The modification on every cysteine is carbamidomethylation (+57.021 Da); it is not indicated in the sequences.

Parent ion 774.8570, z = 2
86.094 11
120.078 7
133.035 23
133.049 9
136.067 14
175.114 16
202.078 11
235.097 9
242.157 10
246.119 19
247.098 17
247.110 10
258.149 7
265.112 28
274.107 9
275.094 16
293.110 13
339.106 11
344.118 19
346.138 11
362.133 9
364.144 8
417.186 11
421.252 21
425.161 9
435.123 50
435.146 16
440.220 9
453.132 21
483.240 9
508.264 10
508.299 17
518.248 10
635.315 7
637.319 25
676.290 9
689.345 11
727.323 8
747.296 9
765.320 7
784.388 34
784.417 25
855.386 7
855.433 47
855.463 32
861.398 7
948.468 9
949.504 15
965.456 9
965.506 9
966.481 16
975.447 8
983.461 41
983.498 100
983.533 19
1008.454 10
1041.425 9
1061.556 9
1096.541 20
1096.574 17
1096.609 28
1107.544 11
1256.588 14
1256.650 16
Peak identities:
y8: 983.498
b3-H2O: 435.123
y7: 855.433
y6: 784.388
a2: 265.112
y5: 637.319
b3: 453.132
y3: 421.252
y9: 1096.574
y8-NH3: 966.481
y10: 1256.588
b2: 293.110
Imm-L/I: 86.094
internal FES-H2O: 346.138
y8-H2O: 965.456
b6-H2O: 747.296
y8-H2O 2+: 483.240
b8: 1041.425
internal FES: 364.144
Imm-F: 120.078
b6: 765.320
Ranking:
1. EYCIQAFESFVR - 0.99
Chemical formula: C70H101N17O21S
Error: -5.4 ppm
Share of listed intensity explained: 44%
Backbone bonds with an ion: 8 of 11
From protein: Cullin-associated NEDD8-dissociated protein 1 (CAND1, Q86VP6)
Residues: 273-284
Species: Homo sapiens
Neutral mass: 1547.699 Da
Residues whose order the peaks leave open: E1-Y2, F10-R12

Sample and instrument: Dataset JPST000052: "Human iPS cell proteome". Species: Homo sapiens. Sample details: strain: 201B7 (induced pluripotent stem cell line); material: cells. Digestion protease: trypsin. MS instrument: TripleTOF 5600.